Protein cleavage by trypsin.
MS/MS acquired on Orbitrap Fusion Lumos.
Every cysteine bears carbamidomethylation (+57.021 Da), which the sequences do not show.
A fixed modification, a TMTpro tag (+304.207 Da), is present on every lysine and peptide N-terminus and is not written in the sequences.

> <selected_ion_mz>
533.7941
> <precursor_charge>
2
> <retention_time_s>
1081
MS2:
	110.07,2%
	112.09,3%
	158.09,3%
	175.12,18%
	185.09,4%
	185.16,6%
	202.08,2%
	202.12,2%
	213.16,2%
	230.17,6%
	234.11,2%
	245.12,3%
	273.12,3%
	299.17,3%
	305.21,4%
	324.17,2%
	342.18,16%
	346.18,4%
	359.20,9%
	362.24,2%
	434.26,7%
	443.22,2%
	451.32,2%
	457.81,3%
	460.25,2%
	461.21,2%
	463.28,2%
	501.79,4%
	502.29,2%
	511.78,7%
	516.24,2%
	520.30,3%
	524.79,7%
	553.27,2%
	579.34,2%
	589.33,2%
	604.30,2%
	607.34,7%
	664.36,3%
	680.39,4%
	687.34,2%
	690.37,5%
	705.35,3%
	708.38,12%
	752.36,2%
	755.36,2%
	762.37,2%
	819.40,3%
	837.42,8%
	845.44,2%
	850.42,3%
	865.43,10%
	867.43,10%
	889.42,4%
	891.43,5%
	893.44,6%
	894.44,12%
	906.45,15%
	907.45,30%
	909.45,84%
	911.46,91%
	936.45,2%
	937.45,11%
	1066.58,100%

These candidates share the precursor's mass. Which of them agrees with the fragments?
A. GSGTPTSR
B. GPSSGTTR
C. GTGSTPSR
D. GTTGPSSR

C fits best. Matched ions (b and y): 5 for A, 4 for B, 10 for C and 5 for D.

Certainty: 99%
Annotation: 112.09 R-NH3 immonium, 158.09 y1-NH3, 175.12 y1, 245.12 y2-NH3, 305.21 cleaved tag, 342.18 y3-NH3, 359.20 y3, 362.24 b1, 443.22 y4-NH3, 460.25 y4, 463.28 b2, 502.29 b3-H2O, 520.30 b3, 524.79 prec-H2O++, 579.34 a4, 589.33 b4-H2O, 604.30 y6, 607.34 b4, 680.39 a5, 687.34 y7-H2O, 690.37 b5-H2O, 705.35 y7, 708.38 b5, 1066.58 prec